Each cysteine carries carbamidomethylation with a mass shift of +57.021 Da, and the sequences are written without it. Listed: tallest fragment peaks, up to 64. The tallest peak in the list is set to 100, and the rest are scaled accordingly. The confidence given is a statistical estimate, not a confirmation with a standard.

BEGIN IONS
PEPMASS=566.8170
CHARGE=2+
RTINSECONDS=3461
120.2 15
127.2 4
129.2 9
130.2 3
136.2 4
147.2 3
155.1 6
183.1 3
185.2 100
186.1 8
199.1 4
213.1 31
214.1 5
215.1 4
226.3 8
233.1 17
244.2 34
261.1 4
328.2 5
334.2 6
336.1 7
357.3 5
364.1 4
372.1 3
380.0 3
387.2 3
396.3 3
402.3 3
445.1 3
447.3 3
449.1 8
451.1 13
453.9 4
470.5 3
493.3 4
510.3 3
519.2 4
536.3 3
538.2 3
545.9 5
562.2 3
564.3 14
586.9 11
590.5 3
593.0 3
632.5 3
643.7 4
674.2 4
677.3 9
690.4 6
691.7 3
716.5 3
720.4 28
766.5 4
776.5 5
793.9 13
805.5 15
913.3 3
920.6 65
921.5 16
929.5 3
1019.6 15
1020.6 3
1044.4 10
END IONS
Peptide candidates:
1) IVDDGYLLPK: 99%
Molecular formula: C53H85N11O16
Backbone bonds with an ion: 8 of 9
Observed mass: 1131.619 Da
Residues whose order the peaks leave open: G5-Y6
What each peak is: a2 at 185.2, y8 at 920.6, y2 at 244.2, b2 at 213.1, y8 M+1 at 921.5, y7 at 805.5, y9 at 1019.6, y1-H2O at 129.2, y2-H2O at 226.3, y6 at 690.4, b3 at 328.2, y3 at 357.3, b7 at 776.5, immonium Y at 136.2, y1 at 147.2, y4 at 470.5, y9 M+1 at 1020.6, y9(2+) at 510.3

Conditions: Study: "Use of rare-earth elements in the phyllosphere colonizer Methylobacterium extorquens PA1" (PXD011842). Taxonomy: Methylorubrum extorquens PA1. Sample details: strain: PA1; material: bacterial cells. Protease: trypsin. Measured on Orbitrap Fusion (HCD). Fragment m/z values are accurate only to about 0.5.